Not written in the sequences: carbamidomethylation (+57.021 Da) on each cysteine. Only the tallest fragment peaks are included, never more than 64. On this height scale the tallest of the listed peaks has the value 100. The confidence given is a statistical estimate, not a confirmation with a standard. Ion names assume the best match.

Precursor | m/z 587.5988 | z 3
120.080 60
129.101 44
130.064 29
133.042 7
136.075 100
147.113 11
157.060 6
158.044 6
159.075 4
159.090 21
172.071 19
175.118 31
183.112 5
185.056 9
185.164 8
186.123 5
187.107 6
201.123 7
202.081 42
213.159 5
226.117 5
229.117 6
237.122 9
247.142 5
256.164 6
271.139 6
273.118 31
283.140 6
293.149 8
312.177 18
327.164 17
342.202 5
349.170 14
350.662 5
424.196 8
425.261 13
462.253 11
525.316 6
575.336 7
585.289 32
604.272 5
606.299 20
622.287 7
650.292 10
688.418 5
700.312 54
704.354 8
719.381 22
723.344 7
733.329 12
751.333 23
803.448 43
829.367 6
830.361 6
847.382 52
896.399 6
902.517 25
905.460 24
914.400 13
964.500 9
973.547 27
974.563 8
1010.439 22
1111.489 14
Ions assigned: 120.080 = F immonium; 133.042 = C(cam) immonium; 136.075 = Y immonium; 159.090 = W immonium; 175.118 = y1; 293.149 = y4²⁺; 312.177 = y2; 350.662 = y5²⁺; 424.196 = y6²⁺; 425.261 = y3; 585.289 = y4; 650.292 = b5; 700.312 = y5; 723.344 = a6; 733.329 = b6-H2O; 751.333 = b6; 829.367 = y6-H2O; 830.361 = y6-NH3; 847.382 = y6; 896.399 = b7-H2O; 914.400 = b7; 1010.439 = y7; 1111.489 = y8
Shortlist:
  KYDGWTYFDCLHR 99%
Modifications: only the fixed ones | Theoretical neutral mass: 1759.7777 Da | Precursor error: -1.8 ppm | Order taken from the database: K1-W5

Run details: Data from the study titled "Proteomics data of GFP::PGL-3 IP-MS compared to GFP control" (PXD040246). Taxonomy: Caenorhabditis elegans. Sample conditions: material: embryos; treatment: heat stress (26 °C); extract: GFP-Trap immunoprecipitation. Peptides were generated by digestion with trypsin. Which instrument and fragmentation? Orbitrap Exploris 480 and HCD.